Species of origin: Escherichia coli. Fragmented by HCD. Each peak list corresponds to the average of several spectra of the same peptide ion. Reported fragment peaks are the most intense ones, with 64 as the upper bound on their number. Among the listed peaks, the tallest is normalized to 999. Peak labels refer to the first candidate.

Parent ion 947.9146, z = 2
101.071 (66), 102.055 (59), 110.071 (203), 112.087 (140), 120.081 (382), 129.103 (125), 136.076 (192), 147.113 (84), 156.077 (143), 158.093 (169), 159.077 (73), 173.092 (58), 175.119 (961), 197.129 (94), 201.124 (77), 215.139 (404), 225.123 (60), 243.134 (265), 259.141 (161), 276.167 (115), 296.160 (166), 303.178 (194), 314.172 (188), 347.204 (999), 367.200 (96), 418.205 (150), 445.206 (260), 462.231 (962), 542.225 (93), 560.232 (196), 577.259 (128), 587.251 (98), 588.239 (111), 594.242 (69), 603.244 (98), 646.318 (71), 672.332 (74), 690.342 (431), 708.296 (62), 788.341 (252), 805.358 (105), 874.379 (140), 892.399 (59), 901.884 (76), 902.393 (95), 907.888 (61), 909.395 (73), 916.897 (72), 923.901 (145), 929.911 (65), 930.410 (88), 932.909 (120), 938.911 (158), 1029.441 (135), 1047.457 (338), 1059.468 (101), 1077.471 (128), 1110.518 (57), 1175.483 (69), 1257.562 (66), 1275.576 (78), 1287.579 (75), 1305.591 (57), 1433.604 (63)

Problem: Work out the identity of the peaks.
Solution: 101.071 immonium Q, 112.087 immonium R-17, 120.081 immonium F, 158.093 y1-17, 159.077 int. AS, 173.092 int. AT, 175.119 y1, 259.141 y2-17, 276.167 y2, 347.204 y3, 445.206 y4-17, 462.231 y4, 560.232 y5-17, 577.259 y5, 672.332 y6-18, 690.342 y6, 788.341 y7-17, 892.399 y8, 938.911 prec-18(2+), 1110.518 y10, 1433.604 b13

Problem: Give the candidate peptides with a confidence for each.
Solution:
- ELAAFSQFASDLDDATR plus a potassium ion in place of a proton (+37.956 Da), site not determined, 0.99

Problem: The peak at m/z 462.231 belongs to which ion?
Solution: The peak at m/z 462.231 belongs to y4, i.e. the last 4 residues (DATR), charge 1+.

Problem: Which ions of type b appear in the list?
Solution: b13.

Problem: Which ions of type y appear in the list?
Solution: y1, y2, y3, y4, y5, y6, y8 and y10.